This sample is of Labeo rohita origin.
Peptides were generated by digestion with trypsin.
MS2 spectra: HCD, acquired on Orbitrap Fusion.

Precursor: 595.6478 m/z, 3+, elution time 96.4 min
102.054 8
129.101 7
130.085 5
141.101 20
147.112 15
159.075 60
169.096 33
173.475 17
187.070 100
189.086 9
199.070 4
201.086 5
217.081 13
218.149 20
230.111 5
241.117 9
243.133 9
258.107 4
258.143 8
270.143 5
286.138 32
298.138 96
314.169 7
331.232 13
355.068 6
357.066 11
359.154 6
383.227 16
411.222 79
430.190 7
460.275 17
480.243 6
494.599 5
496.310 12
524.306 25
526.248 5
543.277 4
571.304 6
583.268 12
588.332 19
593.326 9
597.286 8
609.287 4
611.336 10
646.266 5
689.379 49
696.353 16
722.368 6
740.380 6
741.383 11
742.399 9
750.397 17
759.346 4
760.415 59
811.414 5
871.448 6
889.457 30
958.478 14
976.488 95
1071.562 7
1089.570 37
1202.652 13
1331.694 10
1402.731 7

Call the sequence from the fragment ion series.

For precursor m/z 595.6478 and charge 3+: neutral mass 1783.922 Da.

Start at 19.018 (water plus a proton) and follow the y series from the C-terminus:
y1 147.112: +128.094 = K
y2 218.149: +71.037 = A
y3 331.232: +113.083 = L/I
y4 460.275: +129.043 = E
y5 588.332: +128.057 = Q
y6 689.379: +101.047 = T
y7 760.415: +71.036 = A
y8 889.457: +129.042 = E
y9 976.488: +87.031 = S
y10 1089.570: +113.082 = L/I
y11 1202.652: +113.082 = L/I
y12 1331.694: +129.042 = E
y13 1402.731: +71.037 = A
From the last y ion to the whole peptide (MH+): 382.20 = an open gap

b-ion series, N-terminus onward, starting at 1.007 (a proton):
b? 187.070: +186.063 = a gap that fits W, or A + D, or E + G (order open)
b? 286.138: +99.068 = V
b? 583.268: +297.130 = an open gap
b? 696.353: +113.085 = L/I

The complement of y 1402.731 lies 97.07 from b 286.138: P

Sequence with mass gaps: {186.063}VPAELLSEATQELAK. Each L may be isoleucine.

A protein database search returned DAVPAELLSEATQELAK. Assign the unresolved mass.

DA accounts for the 186.063 gap (calc. 186.064).
The whole peptide comes to 1783.920 Da, against 1783.922 measured.

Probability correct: 99%
Assigned peaks:
147.11,y1+
218.15,y2+
331.23,y3+
460.28,y4+
588.33,y5+
689.38,y6+
760.42,y7+
889.46,y8+
976.49,y9+
1089.57,y10+
1202.65,y11+
1331.69,y12+
1402.73,y13+
750.40,y14++
187.07,b2+
286.14,b3+
583.27,b6+
696.35,b7+
129.10,y1-H2O+
130.09,y1-NH3+
571.30,y5-NH3+
742.40,y7-H2O+
871.45,y8-H2O+
958.48,y9-H2O+
1071.56,y10-H2O+
159.08,a2+
258.14,a3+
141.10,int PA-CO
169.10,int PA
189.09,int SE-CO
199.07,int SE-H2O
201.09,int AE
217.08,int SE
230.11,int TQ
243.13,int EL
258.11,int QE
298.14,int PAE
314.17,int AEL
359.15,int TQE
411.22,int PAEL
430.19,int EATQ
524.31,int PAELL
611.34,int PAELLS
102.05,immonium E